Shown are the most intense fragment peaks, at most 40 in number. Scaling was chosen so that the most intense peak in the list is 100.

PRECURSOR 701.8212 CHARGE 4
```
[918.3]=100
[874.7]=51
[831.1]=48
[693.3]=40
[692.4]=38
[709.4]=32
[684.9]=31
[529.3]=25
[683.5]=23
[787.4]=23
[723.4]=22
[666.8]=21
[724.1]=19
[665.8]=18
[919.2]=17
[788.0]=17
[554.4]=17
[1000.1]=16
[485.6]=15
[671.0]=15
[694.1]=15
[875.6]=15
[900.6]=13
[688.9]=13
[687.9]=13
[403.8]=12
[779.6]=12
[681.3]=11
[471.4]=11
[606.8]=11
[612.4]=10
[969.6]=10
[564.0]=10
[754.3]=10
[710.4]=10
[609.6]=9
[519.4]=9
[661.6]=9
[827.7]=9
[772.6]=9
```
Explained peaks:
723.4  y11²⁺
788.0  y12²⁺ +Q(deam)
874.7  y14²⁺ +SS
918.3  y15²⁺ +S
1000.1  y16²⁺ +Y
709.4  b6
403.8  b7²⁺ +P
969.6  b8 +Y
831.1  y13²⁺ or y20-H2O³⁺
710.4  b6 13C
Peptide: ASHHIYPYSSSQ(deam)DDEEWLRPVMR
Certainty: 45%
Other possibilities: ASHHIYPYSSSQDDEEWLRPVMR isolated at M+1 (30%)
A deamidated peptide is hard to tell from a heavier isotope of the unmodified one.
Measured neutral mass: 2803.256 Da

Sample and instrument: Taxon: Homo sapiens. Digested with trypsin. Which instrument and fragmentation? LTQ Orbitrap Velos and CID. MS2 resolution: low (0.5 m/z tolerance).